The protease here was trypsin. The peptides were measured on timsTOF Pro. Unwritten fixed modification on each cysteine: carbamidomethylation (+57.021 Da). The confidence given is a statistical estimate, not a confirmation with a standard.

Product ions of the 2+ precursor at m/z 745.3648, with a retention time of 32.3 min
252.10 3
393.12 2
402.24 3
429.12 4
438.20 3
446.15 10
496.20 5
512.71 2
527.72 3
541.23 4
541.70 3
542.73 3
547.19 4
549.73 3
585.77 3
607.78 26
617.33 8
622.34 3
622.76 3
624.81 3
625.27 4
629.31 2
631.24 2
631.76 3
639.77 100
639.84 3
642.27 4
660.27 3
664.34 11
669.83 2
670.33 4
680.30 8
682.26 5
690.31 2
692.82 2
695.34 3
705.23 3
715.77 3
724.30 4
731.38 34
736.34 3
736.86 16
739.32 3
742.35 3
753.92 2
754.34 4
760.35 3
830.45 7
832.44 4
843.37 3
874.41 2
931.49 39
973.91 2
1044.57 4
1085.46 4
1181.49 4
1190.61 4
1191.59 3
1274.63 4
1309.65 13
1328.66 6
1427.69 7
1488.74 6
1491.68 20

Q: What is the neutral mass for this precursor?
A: Take the m/z, subtract 1.00728, multiply what remains by 2, and you get 1488.715 Da.

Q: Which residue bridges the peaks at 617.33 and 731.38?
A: Spacing 114.05 -> asparagine (N), residue mass 114.04.

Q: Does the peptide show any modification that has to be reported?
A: No, there is none to report.

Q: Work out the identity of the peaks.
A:
y3	402.24
y5	617.33
y6	731.38
y7	830.45
y8	931.49
y9	1044.57
y11	1274.63
b4	446.15
b6	660.27
y11-NH3++	629.31
b4-NH3	429.12
b5-H2O	541.23
b6-H2O	642.27
parent-NH3++	736.86

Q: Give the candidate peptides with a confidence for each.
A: SQDDITVNSQNLR (very strong, 99%)